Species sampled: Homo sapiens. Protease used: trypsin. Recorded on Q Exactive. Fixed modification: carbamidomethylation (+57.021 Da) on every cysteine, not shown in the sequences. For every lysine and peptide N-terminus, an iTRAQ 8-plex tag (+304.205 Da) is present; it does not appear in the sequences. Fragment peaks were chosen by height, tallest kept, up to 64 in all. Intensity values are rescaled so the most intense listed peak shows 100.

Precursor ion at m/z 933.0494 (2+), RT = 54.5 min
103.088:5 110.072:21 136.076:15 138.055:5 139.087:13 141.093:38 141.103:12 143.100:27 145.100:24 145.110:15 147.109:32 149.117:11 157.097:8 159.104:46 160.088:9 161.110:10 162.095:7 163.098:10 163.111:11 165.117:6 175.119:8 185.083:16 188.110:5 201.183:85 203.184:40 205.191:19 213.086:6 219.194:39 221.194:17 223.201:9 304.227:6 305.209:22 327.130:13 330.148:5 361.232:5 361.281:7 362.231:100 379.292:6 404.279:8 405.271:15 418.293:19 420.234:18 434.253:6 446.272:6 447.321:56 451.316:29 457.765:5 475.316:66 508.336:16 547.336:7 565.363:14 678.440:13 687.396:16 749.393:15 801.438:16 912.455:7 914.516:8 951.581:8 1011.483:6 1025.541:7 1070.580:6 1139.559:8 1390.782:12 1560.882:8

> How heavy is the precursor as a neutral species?
1864.084 Da, which is the difference m/z − 1.00728 multiplied by 2.

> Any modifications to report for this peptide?
No, nothing to report.

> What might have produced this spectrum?
  GLPDNISSVLNK (confidence 99%)

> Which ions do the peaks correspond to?
451.316 y1
565.363 y2
678.440 y3
951.581 y6
1390.782 y10
362.231 b1
475.316 b2
687.396 b4
801.438 b5
914.516 b6
1070.580 b8-H2O
447.321 a2
327.130 int(PDN)
305.209 intact tag